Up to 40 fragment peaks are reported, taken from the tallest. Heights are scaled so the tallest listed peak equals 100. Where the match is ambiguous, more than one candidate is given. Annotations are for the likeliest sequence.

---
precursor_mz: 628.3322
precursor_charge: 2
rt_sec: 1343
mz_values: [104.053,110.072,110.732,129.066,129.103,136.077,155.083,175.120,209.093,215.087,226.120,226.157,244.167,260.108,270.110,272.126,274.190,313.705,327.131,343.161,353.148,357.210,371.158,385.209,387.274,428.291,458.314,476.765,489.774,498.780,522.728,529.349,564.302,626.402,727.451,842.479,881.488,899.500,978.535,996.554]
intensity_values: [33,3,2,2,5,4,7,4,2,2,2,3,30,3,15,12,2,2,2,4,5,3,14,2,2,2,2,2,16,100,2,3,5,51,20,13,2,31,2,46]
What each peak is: 175.120 y1 +R, 274.190 y2 +V, 387.274 y3 +L, 458.314 y4 +A, 529.349 y5 +A, 626.402 y6 +P, 313.705 y6²⁺, 727.451 y7 +T, 842.479 y8 +D, 899.500 y9 +G, 996.554 y10 +P, 498.780 y10²⁺, 564.302 y11²⁺ +M, 129.066 b2 +AG, 260.108 b3 +M, 881.488 y9-H2O, 978.535 y10-H2O, 489.774 y10-H2O²⁺, 155.083 int. PG, 270.110 int. PGD, 371.158 int. PGDT, 104.053 imm. M
Sequence: AGMPGDTPAALVR, confident
PTMs: none
Monoisotopic mass: 1254.6391 Da
Precursor error: +8.6 ppm
Intensity explained: 81%
Bond coverage: 11 of 12
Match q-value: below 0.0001
From protein: uroporphyrinogen-III C-methyltransferase (cobA, A0A4P6HFI2)

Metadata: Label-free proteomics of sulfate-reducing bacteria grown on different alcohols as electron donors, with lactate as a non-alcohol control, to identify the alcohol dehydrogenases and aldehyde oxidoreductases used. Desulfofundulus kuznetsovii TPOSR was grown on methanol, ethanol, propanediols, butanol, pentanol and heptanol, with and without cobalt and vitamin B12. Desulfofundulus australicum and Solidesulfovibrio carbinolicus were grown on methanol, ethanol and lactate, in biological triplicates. Enzyme used for proteolysis: trypsin. Mass spectrometer: Orbitrap Exploris 480. Fragmentation method: HCD.